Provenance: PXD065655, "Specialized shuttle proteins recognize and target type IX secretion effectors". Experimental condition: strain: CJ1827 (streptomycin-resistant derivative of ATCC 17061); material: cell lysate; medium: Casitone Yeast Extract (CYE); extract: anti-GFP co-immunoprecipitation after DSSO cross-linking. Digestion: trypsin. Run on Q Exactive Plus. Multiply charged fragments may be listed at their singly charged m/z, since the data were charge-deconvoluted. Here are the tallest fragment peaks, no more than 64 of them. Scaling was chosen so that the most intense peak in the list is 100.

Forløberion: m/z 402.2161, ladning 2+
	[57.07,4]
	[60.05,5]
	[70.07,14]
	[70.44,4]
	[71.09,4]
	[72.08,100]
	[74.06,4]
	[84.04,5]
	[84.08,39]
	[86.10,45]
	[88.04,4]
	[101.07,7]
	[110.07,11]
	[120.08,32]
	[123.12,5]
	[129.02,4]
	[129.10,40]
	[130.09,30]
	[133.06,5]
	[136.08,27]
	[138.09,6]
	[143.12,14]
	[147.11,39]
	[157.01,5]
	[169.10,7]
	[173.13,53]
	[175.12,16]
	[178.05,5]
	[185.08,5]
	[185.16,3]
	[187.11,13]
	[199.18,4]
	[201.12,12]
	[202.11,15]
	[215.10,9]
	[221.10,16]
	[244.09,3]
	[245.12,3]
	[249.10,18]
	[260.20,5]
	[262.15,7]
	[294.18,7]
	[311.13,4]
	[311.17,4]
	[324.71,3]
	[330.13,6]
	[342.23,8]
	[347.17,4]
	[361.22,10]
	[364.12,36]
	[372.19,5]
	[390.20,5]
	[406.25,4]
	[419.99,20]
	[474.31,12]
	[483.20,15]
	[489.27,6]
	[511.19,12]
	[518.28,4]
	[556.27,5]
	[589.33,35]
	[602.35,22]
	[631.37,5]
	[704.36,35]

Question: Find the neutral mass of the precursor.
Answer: In daltons, 802.418, from (m/z − 1.00728) × 2.

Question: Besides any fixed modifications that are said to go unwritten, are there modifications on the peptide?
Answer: No.

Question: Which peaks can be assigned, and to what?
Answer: 175.12 y(1)+, 262.15 y(2)+, 361.22 y(3)+, 474.31 y(4)+, 589.33 y(5)+, 704.36 y(6)+, 215.10 b(2)+, 330.13 b(3)+, 245.12 y(2)-NH3+, 187.11 a(2)+, 60.05 imm. S, 72.08 imm. V, 86.10 imm. L/I, 88.04 imm. D

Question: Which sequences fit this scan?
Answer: VDDLVSR
Assignment confidence: very high

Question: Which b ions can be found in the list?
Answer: b2 and b3.